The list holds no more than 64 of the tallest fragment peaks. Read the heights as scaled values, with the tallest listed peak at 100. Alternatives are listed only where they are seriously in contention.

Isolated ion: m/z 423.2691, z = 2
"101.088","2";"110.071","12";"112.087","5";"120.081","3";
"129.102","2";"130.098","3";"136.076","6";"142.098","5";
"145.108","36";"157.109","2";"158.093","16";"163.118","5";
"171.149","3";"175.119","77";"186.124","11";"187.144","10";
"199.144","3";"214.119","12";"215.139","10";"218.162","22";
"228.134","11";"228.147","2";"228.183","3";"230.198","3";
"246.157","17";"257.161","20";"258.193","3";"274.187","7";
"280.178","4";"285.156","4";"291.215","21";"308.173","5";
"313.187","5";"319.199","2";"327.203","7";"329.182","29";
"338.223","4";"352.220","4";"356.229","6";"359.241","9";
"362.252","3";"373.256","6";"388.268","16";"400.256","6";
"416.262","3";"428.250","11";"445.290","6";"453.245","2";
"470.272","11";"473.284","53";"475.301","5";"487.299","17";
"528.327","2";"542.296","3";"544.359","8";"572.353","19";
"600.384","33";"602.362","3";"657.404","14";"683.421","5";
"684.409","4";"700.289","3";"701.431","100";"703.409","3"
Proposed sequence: [iTRAQ4plex]-AVTAIAR (prob. 55%) / [iTRAQ4plex]-VGSVIAR (prob. 5%)
Fragment annotation (first sequence):
112.087 immonium R-17
145.108 intact tag
157.109 y1-18
158.093 y1-17
175.119 y1
228.147 y2-18
246.157 y2
257.161 y5-18(2+)
359.241 y3
388.268 a3
416.262 b3
487.299 b4
600.384 b5

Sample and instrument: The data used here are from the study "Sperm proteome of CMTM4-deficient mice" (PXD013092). The material is from Mus musculus. Enzyme: trypsin. MS instrument: Q Exactive.